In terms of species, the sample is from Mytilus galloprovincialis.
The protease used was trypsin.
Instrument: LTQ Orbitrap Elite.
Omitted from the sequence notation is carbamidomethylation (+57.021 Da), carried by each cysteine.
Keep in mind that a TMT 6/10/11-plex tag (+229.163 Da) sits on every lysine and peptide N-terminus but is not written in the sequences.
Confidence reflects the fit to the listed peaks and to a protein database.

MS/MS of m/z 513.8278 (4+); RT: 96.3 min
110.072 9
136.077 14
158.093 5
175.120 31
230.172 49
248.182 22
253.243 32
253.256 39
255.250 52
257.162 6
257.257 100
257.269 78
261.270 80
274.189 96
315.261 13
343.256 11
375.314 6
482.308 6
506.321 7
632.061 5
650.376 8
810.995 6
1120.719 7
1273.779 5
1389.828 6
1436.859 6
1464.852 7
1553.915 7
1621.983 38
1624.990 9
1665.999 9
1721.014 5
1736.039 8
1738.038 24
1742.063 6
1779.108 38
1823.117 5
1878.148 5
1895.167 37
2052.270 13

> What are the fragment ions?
{"y1+ +R": 175.120, "y2+ +V": 274.189, "b1+ +L": 343.256, "b2+ +Y": 506.321, "b4+ +SG": 650.376, "b6+ +LK": 1120.719, "b10+": 1779.108, "y1-NH3+": 158.093, "y2-NH3+": 257.162, "a1+": 315.261, "immonium Y": 136.077, "intact tag": 230.172}

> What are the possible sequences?
LYSGLKVKSDVR [99%]

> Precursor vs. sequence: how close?
Calculated m/z: 513.8251; error: +5.3 ppm.

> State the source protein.
Vitellogenin (MGAL_10B083961, A0A8B6F3S5), residues 48 to 59.

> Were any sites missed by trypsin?
2 in total, after K6 and K8.

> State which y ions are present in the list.
y1 and y2.